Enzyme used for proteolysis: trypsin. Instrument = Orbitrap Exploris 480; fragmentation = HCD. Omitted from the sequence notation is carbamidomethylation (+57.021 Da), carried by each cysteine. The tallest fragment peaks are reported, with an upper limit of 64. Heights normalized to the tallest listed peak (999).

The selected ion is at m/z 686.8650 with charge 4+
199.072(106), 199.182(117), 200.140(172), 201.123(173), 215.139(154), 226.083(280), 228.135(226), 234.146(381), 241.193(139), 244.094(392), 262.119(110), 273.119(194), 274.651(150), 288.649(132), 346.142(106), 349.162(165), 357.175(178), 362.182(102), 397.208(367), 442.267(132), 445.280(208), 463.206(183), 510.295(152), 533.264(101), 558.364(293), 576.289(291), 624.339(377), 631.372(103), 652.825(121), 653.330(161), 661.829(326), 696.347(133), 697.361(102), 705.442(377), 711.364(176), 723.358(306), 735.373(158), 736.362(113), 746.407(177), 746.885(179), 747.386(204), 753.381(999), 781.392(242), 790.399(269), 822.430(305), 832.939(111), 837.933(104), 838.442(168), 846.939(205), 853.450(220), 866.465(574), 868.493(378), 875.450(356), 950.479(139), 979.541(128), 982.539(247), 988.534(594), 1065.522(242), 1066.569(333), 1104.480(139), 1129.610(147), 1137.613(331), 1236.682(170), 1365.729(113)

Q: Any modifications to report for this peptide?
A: No, none.

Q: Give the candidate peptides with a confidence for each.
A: SVPGGHNLFVQDKEVASLIENLYSK (high, 99%)

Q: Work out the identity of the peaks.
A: 234.146: y2 | 397.208: y3 | 510.295: y4 | 624.339: y5 | 753.381: y6 | 866.465: y7 | 979.541: y8 | 1066.569: y9 | 1137.613: y10 | 1236.682: y11 | 1365.729: y12 | 853.450: y23+++ | 735.373: y6-H2O | 736.362: y6-NH3 | 349.162: int. PGGH | 463.206: int. PGGHN | 576.289: int. PGGHNL

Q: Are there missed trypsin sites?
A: The chain stayed uncut after K13, which makes 1.

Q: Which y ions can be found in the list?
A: y2, y3, y4, y5, y6, y7, y8, y9, y10, y11, y12 and y23.

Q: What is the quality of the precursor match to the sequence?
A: m/z (calc) = 686.8618; error = +4.7 ppm.

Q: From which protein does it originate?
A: CLIC N-terminal domain-containing protein (733121, A0A8R2G721), residues 102 to 126.